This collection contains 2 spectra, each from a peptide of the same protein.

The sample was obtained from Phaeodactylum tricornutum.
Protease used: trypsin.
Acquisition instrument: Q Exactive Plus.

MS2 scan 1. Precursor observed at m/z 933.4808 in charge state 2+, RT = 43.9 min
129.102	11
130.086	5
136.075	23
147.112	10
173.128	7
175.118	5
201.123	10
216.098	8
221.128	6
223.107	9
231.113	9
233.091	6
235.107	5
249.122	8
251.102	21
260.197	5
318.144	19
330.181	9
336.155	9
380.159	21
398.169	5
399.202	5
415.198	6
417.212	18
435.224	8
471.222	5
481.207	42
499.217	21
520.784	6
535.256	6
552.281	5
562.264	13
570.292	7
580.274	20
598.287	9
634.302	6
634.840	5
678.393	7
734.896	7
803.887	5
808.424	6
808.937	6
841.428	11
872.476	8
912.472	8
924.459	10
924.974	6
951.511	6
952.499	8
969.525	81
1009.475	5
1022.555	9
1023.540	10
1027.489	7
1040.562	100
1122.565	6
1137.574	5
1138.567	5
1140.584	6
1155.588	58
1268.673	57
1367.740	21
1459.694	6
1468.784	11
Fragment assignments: 147.112: y_1 | 260.197: y_2 | 678.393: y_5 | 872.476: y_7 | 969.525: y_8 | 1040.562: y_9 | 520.784: y_9++ | 1155.588: y_10 | 1268.673: y_11 | 634.840: y_11++ | 1367.740: y_12 | 1468.784: y_13 | 734.896: y_13++ | 251.102: b_2 | 398.169: b_3 | 499.217: b_4 | 598.287: b_5 | 1459.694: b_13 | 803.887: b_14++ | 129.102: y_1-H2O | 130.086: y_1-NH3 | 951.511: y_8-H2O | 952.499: y_8-NH3 | 1022.555: y_9-H2O | 1023.540: y_9-NH3 | 1137.574: y_10-H2O | 1138.567: y_10-NH3 | 233.091: b_2-H2O | 380.159: b_3-H2O | 481.207: b_4-H2O | 580.274: b_5-H2O | 223.107: a_2 | 471.222: a_4 | 570.292: a_5 | 924.974: precursor-NH3++ | 173.128: internal-TV-CO | 201.123: internal-TV | 221.128: internal-FT-CO | 231.113: internal-FT-H2O | 235.107: internal-SF | 249.122: internal-FT | 318.144: internal-SFT-H2O | 336.155: internal-SFT | 435.224: internal-SFTV | 136.075: immonium Y
Interpretation: YSFTVIDAPGHRDFIK [secure, 99%]

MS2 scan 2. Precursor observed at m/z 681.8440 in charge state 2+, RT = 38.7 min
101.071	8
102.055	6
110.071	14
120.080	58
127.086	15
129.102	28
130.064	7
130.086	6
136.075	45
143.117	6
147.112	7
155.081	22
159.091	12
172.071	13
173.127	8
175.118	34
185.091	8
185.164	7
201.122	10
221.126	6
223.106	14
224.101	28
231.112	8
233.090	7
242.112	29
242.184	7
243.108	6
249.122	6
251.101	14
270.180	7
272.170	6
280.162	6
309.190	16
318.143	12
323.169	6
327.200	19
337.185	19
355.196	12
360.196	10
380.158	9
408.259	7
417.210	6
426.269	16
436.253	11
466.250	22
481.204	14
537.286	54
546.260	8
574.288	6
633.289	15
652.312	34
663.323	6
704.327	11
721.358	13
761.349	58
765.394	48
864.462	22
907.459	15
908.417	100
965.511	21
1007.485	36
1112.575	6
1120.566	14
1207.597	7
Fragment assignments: 175.118: y_1 | 466.250: y_4 | 537.286: y_5 | 652.312: y_6 | 765.394: y_7 | 864.462: y_8 | 965.511: y_9 | 1112.575: y_10 | 251.101: b_2 | 318.143: y_6-NH3++ | 233.090: b_2-H2O | 380.158: b_3-H2O | 481.204: b_4-H2O | 223.106: a_2 | 110.071: immonium H | 120.080: immonium F | 136.075: immonium Y
Interpretation: YSFTVIDAPGHR [secure, 99%]
Another precursor seems to contribute: GPSLVFGASGEQGR, charge 2, m/z 681.34; its peaks: 155.081: b_2 | 242.112: b_3 | 355.196: b_4 | 360.196: y_3 | 546.260: y_5 | 633.289: y_6 | 704.327: y_7 | 761.349: y_8 | 908.417: y_9 | 1007.485: y_10 | 1120.566: y_11 | 1207.597: y_12

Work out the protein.
Elongation factor 1 alpha (Q5EUA2).

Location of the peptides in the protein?
YSFTVIDAPGHR (67-78), YSFTVIDAPGHRDFIK (67-82).

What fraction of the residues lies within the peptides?
16 of the 282 residues, or 6%.